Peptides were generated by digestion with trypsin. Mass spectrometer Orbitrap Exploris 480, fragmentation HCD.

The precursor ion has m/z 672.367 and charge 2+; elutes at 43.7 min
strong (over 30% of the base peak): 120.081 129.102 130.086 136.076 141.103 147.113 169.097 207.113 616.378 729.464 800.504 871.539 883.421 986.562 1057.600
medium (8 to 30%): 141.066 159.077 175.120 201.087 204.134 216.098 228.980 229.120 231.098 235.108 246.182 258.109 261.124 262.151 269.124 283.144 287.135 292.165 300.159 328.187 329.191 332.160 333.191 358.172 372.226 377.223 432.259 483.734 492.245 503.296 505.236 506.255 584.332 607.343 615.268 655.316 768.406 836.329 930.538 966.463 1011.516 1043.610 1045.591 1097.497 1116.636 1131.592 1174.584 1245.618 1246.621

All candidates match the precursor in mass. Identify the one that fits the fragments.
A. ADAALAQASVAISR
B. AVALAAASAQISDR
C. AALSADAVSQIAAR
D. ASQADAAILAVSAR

Answer: D

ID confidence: 0.99
Fragment matches: y1 175.120; y3 333.191; y4 432.259; y5 503.296; y6 616.378; y7 729.464; y8 800.504; y9 871.539; y10 986.562; y11 1057.600; b2 159.077; b3 287.135; b4 358.172; b7 615.268; y12-18^2 584.332; b2-18 141.066; b3-18 269.124; internal-ADA 258.109